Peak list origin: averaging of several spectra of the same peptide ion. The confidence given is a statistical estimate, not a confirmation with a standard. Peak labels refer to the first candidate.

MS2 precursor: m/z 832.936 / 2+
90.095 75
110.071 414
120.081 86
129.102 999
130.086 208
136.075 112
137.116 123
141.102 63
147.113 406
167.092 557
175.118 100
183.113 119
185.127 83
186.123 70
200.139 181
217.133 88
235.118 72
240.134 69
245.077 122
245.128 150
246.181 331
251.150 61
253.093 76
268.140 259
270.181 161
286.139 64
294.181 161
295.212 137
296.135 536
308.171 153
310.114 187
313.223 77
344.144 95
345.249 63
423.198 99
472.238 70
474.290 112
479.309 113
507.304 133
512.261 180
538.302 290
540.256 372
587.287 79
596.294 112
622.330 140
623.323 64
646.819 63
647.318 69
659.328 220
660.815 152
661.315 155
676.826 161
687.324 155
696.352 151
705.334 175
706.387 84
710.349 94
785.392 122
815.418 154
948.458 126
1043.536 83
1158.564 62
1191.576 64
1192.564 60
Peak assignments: 147.113 y1 +K; 246.181 y2 +V; 345.249 y3 +V; 474.290 y4 +E; 1043.536 y8; 1158.564 y9 +D; 676.826 y10(2+) +H[+57.0215]; 200.139 b2 +AK; 313.223 b3 +L; 507.304 b4 +H[+57.0215]; 622.330 b5 +D; 785.392 b6 +Y; 948.458 b7 +Y; 1191.576 b9 +KD; 596.294 b9(2+); 660.815 b10(2+) +E; 710.349 b11(2+) +V; 129.102 y1-18; 130.086 y1-17; 183.113 b2-17; 295.212 b3-18; 587.287 b9-18(2+); 479.309 a4; 344.144 int(DEV); 423.198 int(LH[+57.0215]D); 472.238 int(KDEV); 110.071 H immonium; 136.075 Y immonium; 623.323 b5 isotope; 661.315 b10(2+) isotope; 1192.564 b9 isotope
Best match: AKLH[+57.0215]DYYKDEVVK
Conf.: 99%
Monoisotopic mass: 1663.8570 Da | Cleavages seen: 10 of 12 | Source protein: Large ribosomal subunit protein uL5 (rplE, P62399) | Position in protein: 2-14 | Protein's organism: Escherichia coli

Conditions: The biological material was derived from Escherichia coli. Fragmentation | HCD.